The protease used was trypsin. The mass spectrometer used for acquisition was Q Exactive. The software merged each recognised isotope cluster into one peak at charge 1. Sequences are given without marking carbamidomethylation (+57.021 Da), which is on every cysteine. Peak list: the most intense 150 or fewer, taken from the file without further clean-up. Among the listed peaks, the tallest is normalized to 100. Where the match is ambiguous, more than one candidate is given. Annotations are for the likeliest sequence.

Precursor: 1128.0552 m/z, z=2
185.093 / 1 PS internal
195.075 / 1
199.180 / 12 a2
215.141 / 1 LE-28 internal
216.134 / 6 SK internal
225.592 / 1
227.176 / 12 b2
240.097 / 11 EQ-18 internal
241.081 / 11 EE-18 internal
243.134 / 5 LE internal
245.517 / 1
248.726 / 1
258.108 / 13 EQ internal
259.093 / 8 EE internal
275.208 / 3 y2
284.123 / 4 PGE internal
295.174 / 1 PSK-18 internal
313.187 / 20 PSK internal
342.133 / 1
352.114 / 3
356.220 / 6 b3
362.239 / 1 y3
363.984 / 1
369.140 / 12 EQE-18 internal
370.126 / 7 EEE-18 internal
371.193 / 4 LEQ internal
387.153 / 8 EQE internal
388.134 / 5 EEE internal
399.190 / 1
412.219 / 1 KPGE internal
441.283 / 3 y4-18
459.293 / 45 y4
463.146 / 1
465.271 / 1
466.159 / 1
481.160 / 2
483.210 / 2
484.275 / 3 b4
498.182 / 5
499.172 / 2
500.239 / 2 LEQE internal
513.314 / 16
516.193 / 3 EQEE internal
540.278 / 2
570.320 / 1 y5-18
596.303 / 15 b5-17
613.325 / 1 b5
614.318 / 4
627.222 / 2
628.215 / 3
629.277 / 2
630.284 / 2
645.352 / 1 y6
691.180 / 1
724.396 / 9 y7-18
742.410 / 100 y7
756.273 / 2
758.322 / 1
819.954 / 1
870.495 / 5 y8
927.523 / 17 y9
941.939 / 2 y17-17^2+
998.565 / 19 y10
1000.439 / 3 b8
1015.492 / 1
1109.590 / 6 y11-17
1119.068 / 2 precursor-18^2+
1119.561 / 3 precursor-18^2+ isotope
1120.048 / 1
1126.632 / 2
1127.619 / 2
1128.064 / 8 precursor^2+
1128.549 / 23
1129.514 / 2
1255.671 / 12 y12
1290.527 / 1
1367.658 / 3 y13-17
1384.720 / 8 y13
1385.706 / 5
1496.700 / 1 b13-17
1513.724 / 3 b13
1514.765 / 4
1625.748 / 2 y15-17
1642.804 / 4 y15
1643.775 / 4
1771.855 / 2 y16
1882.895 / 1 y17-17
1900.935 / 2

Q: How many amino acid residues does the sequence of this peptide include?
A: Length: 20 residues.

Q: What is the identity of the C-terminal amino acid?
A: Residue: lysine (K).

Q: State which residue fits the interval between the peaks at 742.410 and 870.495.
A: Observed 128.085, residue mass 128.095, matched to lysine (K).

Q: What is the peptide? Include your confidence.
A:
1. ILEQEEEEEQAGKPGEPSKK (near certain, 99%)

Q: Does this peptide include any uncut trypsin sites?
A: Missed sites: 1, after K19.

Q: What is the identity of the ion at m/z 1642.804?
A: Identity of m/z 1642.804: y15 - the last 15 residues (EEEEQAGKPGEPSKK), charge 1+.